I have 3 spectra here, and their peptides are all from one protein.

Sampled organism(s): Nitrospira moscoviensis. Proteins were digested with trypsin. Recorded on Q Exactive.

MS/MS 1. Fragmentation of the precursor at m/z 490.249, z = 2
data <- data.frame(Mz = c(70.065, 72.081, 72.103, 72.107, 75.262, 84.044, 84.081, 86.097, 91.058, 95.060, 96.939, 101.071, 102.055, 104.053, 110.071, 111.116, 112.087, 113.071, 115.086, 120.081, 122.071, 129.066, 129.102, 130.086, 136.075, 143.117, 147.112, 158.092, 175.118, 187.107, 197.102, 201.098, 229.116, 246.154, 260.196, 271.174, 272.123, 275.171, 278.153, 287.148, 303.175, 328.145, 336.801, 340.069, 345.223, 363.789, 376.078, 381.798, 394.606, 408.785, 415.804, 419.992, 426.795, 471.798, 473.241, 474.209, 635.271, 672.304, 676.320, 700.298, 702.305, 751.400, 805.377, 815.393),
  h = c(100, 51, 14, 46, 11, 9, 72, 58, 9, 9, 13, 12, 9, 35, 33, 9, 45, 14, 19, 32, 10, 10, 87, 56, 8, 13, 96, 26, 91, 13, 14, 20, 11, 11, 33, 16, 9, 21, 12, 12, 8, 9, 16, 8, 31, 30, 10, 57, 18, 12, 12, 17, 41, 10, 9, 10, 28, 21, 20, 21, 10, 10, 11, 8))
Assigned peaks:
mz,ion
72.081,immonium V
84.044,immonium E-H2O
102.055,immonium E
112.087,immonium R-NH3
120.081,immonium F
158.092,y1-NH3
175.118,y1
246.154,y2
287.148,b2-NH3
345.223,y3
635.271,b5
676.320,y6
805.377,b7
815.393,y7-NH3
Best candidate: FRSEDVAR (high)

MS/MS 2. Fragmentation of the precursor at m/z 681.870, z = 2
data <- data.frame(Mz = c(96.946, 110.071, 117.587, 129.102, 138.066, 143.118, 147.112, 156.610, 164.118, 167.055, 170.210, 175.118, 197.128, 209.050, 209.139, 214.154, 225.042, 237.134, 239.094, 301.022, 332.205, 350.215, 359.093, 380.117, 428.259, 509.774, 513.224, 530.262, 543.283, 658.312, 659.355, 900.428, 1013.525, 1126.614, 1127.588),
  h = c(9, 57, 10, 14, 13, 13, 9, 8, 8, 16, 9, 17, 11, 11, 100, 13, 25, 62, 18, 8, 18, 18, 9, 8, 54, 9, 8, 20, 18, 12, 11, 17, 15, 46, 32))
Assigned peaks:
mz,ion
110.071,immonium H
175.118,y1
197.128,int. PV
209.139,a2
237.134,b2
332.205,b3-H2O
350.215,b3
428.259,y4
543.283,y5
658.312,y6
900.428,y8
1013.525,y9
1126.614,y10
Best candidate: HVLIIEDDGPVR (very high)

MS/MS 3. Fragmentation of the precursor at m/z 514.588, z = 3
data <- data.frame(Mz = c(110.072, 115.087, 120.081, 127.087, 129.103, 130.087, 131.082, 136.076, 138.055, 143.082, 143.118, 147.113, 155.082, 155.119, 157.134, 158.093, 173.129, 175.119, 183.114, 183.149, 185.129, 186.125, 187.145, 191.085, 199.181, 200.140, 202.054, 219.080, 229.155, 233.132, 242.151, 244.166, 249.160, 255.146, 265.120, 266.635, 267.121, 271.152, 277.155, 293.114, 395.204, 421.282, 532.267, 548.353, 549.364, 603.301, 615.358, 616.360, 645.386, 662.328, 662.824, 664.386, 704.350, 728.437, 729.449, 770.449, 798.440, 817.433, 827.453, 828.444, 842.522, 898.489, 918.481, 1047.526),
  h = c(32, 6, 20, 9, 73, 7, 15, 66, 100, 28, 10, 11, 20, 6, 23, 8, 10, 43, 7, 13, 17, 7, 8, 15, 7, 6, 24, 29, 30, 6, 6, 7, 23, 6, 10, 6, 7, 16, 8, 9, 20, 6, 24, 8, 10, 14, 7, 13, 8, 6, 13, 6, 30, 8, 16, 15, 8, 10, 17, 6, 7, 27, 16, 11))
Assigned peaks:
mz,ion
110.072,immonium H
136.076,immonium Y
155.082,b2-CH4SO
158.093,y1-NH3
175.119,y1
191.085,a2
219.080,b2
266.635,y4^2
395.204,y3
532.267,y4
603.301,y5
704.350,y6
817.433,y7
918.481,y8
1047.526,y9
Best candidate: AM(+15.99)LYETLTAHGYR (very high)

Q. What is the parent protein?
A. Response regulatory domain-containing protein (NITMOv2_3912, A0A0K2GH57).

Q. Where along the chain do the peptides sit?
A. HVLIIEDDGPVR (25-36), AMLYETLTAHGYR (37-49), FRSEDVAR (145-152).

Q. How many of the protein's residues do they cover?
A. 33 of 152 residues, which is 22%.